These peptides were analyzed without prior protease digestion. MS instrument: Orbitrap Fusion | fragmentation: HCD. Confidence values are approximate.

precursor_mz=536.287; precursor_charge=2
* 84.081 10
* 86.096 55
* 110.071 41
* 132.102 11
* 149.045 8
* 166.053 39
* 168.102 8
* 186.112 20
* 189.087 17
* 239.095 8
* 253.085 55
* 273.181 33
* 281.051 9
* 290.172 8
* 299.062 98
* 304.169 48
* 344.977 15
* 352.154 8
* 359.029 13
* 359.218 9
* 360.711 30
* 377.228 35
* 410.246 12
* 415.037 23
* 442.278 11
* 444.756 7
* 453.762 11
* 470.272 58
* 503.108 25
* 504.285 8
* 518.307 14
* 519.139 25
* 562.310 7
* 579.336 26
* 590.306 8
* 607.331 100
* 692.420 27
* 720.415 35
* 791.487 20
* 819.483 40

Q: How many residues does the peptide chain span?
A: 9 amino acid residues.

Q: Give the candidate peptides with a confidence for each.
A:
#1 RLAEHIVSM[+15.9949] (confident, 99%)

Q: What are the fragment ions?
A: 166.053 (y1) | 253.085 (y2) | 352.154 (y3) | 470.272 (b4) | 607.331 (b5) | 304.169 (b5^2) | 720.415 (b6) | 360.711 (b6^2) | 819.483 (b7) | 410.246 (b7^2) | 453.762 (b8^2) | 189.087 (y2-CH4SO) | 590.306 (b5-NH3) | 444.756 (b8-H2O^2) | 442.278 (a4) | 579.336 (a5) | 692.420 (a6) | 791.487 (a7) | 504.285 (precursor-CH4SO^2) | 86.096 (imm L/I) | 110.071 (imm H)